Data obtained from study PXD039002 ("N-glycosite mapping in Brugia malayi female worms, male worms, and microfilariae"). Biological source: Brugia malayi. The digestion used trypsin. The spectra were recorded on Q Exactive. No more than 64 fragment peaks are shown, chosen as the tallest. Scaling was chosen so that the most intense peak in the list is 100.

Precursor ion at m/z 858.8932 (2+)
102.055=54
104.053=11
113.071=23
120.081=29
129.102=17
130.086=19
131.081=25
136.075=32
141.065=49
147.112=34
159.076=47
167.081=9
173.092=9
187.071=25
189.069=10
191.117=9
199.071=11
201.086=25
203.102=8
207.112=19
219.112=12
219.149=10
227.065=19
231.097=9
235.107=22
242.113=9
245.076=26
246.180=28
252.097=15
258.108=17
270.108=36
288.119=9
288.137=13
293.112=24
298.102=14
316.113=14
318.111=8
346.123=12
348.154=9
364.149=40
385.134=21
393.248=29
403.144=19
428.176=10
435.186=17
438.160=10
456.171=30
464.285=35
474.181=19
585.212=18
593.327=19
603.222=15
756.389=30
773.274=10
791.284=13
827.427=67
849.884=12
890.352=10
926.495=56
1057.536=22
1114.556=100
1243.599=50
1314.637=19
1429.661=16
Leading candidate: GTEDAEGMVAYEAFVK [0.99]
Modified residues: none; Molecular formula: C75H113N17O27S; Precursor mass error: +0.3 ppm; Explained intensity: 93%; Backbone bonds with an ion: 14 of 15; Organism: Brugia malayi; Precursor neutral mass: 1715.772 Da; Order not shown by the fragments: G1-T2
Assigned peaks:
* 1114.556 = y10
* 827.427 = y7
* 926.495 = y8
* 102.055 = imm. E
* 1243.599 = y11
* 141.065 = b2-H2O
* 159.076 = b2
* 364.149 = int AYE
* 270.108 = b3-H2O
* 464.285 = y4
* 147.112 = y1
* 136.075 = imm. Y
* 756.389 = y6
* 456.171 = b5-H2O
* 393.248 = y3
* 120.081 = imm. F
* 246.180 = y2
* 245.076 = int ED
* 187.071 = int DA
* 131.081 = a2
* 201.086 = int AE
* 293.112 = int YE
* 235.107 = int AY
* 1057.536 = y9
* 385.134 = b4-H2O
* 403.144 = b4
* 227.065 = int ED-H2O
* 207.112 = int AY-CO
* 1314.637 = y12
* 593.327 = y5
* 474.181 = b5
* 130.086 = y1-NH3
* 585.212 = b6-H2O
* 129.102 = y1-H2O
* 258.108 = int AEG
* 435.186 = int AYEA
* 1429.661 = y13
* 603.222 = b6
* 316.113 = int EDA
* 298.102 = int EDA-H2O
* 288.137 = int GMV
* 791.284 = b8
* 219.112 = int AF
* 346.123 = int TED
* 849.884 = parent-H2O++
* 104.053 = imm. M
* 773.274 = b8-H2O
* 189.069 = int GM
* 890.352 = b9
* 288.119 = b3
* 348.154 = int EAF
* 173.092 = int AE-CO
* 191.117 = int AF-CO
* 231.097 = int TE
* 203.102 = int TE-CO
* 318.111 = int EGM